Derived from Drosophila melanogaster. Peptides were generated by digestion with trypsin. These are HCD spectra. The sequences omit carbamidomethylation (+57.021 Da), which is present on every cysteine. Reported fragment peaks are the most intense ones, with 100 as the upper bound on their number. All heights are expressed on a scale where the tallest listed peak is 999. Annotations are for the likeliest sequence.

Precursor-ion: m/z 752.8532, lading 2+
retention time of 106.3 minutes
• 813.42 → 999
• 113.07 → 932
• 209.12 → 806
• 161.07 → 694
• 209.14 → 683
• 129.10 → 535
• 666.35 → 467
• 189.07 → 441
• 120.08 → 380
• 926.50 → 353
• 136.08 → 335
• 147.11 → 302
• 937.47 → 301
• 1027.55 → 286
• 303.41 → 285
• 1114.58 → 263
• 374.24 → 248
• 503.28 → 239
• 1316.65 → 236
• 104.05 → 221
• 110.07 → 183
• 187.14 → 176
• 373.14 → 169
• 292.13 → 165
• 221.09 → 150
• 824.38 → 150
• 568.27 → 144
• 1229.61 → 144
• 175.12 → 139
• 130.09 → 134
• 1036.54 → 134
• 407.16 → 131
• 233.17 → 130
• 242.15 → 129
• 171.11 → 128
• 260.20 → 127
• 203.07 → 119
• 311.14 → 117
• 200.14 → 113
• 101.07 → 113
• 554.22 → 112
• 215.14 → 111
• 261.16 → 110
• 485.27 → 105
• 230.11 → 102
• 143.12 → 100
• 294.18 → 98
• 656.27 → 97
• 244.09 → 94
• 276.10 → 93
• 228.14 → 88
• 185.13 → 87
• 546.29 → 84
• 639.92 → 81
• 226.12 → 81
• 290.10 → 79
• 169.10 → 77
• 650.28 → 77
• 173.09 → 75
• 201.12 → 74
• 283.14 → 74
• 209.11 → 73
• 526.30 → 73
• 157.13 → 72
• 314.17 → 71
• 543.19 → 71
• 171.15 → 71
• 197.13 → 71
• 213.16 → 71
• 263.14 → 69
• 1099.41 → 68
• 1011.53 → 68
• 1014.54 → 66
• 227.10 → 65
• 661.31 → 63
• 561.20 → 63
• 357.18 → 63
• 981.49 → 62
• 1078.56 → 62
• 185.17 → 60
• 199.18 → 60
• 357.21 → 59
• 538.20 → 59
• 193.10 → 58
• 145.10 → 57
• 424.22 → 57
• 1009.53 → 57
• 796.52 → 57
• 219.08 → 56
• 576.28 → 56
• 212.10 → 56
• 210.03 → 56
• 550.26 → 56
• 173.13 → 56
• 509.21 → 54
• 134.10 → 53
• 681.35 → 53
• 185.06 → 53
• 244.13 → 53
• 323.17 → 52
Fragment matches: imm(M) at 104.05; imm(F) at 120.08; y1-H2O at 129.10; y1-NH3 at 130.09; imm(Y) at 136.08; y1 at 147.11; a2 at 161.07; b2 at 189.07; y2 at 260.20; b3 at 276.10; SDS internal at 290.10; ENL internal at 357.18; y3-NH3 at 357.21; y3 at 374.24; YEN internal at 407.16; IFY internal at 424.22; y4-H2O at 485.27; y4 at 503.28; FYEN internal at 554.22; b6-H2O at 561.20; y5 at 666.35; y6 at 813.42; y7 at 926.50; y8 at 1027.55; y9 at 1114.58; y10 at 1229.61; y11 at 1316.65
First choice: GMSDSTIFYENLK [0.99]
Molecular formula: C66H101N15O23S | Mass error: +0.2 ppm | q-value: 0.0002 | Neutral mass: 1503.692 Da | Specificity: one end was not made by the enzyme